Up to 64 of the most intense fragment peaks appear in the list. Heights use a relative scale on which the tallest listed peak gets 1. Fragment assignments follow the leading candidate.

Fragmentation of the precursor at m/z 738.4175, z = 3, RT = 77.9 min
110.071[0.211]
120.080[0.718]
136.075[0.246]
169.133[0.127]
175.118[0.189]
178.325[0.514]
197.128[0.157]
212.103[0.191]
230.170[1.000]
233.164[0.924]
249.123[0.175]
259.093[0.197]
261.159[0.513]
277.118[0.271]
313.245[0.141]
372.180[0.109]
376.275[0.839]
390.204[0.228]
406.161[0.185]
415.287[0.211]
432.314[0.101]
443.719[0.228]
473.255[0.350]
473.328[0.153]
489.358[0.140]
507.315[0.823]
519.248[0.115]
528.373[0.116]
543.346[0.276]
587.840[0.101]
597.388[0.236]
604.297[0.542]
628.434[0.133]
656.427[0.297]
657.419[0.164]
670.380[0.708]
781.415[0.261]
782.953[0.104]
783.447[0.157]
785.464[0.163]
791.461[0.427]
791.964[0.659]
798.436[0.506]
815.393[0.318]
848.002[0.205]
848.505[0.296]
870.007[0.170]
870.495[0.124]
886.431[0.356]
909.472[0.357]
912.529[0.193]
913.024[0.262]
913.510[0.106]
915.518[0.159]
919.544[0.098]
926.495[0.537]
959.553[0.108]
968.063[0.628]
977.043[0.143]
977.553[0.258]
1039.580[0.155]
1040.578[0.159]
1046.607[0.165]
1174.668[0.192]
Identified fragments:
| m/z | ion |
|---|---|
| 376.275 | y(1) +K[TMT6plex] |
| 507.315 | y(2) +M |
| 670.380 | y(3) +Y |
| 798.436 | y(4) +Q |
| 926.495 | y(5) +Q |
| 1039.580 | y(6) +I |
| 791.461 | y(9)++ +GK[TMT6plex]Q |
| 848.002 | y(10)++ +L |
| 912.529 | y(11)++ +E |
| 977.043 | y(12)++ +E |
| 261.159 | b(2) +LF |
| 390.204 | b(3) +E |
| 519.248 | b(4) +E |
| 1046.607 | b(7) +LGK[TMT6plex] |
| 1174.668 | b(8) +Q |
| 587.840 | b(8)++ |
| 781.415 | y(4)-NH3 |
| 909.472 | y(5)-NH3 |
| 782.953 | y(9)-NH3++ |
| 233.164 | a(2) |
| 249.123 | internal FE-CO |
| 259.093 | internal EE |
| 277.118 | internal FE |
| 406.161 | internal FEE |
| 415.287 | internal GK[TMT6plex] |
| 528.373 | internal LGK[TMT6plex] |
| 543.346 | internal GK[TMT6plex]Q |
| 656.427 | internal LGK[TMT6plex]Q |
| 120.080 | immonium F |
| 136.075 | immonium Y |
| 230.170 | cleaved tag |
| 791.964 | y(9)++ isotope |
| 848.505 | y(10)++ isotope |
| 913.024 | y(11)++ isotope |
| 977.553 | y(12)++ isotope |
| 1040.578 | y(6) isotope |
Peptide candidates:
1) LFEELGK[TMT6plex]QIQQYMK[TMT6plex] (confidence 0.99)
Modified residues: a TMT 6/10/11-plex tag on K7 and a TMT 6/10/11-plex tag on K14 | Monoisotopic mass: 2212.2332 Da | Precursor mass error: -1.1 ppm | Intensity explained: 68% | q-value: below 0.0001 | Protein: Heat shock 70 kDa protein 4 (HSPA4, P34932) | Order not fixed by the main ion series: L1-F2, G6-K7

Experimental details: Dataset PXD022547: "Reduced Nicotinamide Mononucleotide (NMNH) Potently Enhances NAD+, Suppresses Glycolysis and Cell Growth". The sample analysed here came from Homo sapiens. Sample conditions: material: cultured cells. Peptides were produced with trypsin as the protease. For these measurements the instrument was Orbitrap Fusion Lumos and fragmentation was done by HCD.